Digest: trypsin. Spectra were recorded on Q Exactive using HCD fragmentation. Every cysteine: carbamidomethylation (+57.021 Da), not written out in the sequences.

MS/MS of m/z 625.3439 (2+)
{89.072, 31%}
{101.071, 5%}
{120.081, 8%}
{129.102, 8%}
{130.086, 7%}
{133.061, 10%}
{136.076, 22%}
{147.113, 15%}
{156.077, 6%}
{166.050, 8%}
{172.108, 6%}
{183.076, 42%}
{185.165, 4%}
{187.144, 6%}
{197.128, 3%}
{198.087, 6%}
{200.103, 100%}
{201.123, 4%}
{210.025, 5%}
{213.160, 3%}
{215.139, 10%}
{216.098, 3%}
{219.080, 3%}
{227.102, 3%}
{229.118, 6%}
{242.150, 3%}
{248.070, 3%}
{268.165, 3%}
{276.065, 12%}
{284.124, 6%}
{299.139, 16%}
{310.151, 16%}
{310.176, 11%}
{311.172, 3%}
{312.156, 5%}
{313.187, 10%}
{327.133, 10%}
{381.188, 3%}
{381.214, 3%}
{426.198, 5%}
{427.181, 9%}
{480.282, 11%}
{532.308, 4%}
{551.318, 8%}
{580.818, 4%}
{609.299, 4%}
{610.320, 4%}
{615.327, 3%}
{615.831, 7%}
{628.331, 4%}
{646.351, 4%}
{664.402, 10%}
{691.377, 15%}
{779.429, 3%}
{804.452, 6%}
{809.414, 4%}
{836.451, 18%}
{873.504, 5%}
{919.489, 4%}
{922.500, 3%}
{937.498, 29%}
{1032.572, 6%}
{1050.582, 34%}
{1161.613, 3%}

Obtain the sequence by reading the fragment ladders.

The precursor, m/z 625.3439 with charge state 2+, has neutral mass 1248.673 Da.

The y series is read from the C-terminus and starts from water plus a proton (19.018):
y1 147.113: +128.095 = K
y2 310.176: +163.063 = Y
y4 480.282: +170.106 = a gap consistent with A + V, or G + L/I
y5 551.318: +71.036 = A
y6 664.402: +113.084 = L/I
y7 779.429: +115.027 = D
y8 836.451: +57.022 = G
y9 937.498: +101.047 = T
y10 1050.582: +113.084 = L/I
From: last y ion; to: whole peptide (MH+); difference: 199.10 = a gap consistent with A + Q

Start at 1.007 (a proton) and follow the b series from the N-terminus:
b2 200.103: +199.096 = a gap consistent with A + Q
b3 313.187: +113.084 = L/I

The steps fix <199.096>LTGDLA<170.106>YK, where a mass stands for residues that they leave open. L = Leu or Ile.

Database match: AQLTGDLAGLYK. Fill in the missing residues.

199.096 = AQ (calculated 199.096)
170.106 = GL (calculated 170.106)
Total: 1248.671 Da calculated, 1248.673 Da from the precursor.

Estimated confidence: 99%
Explained peaks:
mz,ion
101.07,immonium Q
129.10,y1-H2O
130.09,y1-NH3
136.08,immonium Y
147.11,y1
172.11,a2
183.08,b2-NH3
187.14,int(LT-CO)
197.13,int(LT-H2O)
200.10,b2
201.12,int(DL-CO)
215.14,int(LT)
229.12,int(DL)
242.15,int(QL)
310.18,y2
313.19,b3
381.21,y7-H2O++
480.28,y4
551.32,y5
580.82,y11-H2O++
664.40,y6
779.43,y7
809.41,b9-H2O
836.45,y8
919.49,y9-H2O
922.50,b10-H2O
937.50,y9
1032.57,y10-H2O
1050.58,y10
1161.61,y11-NH3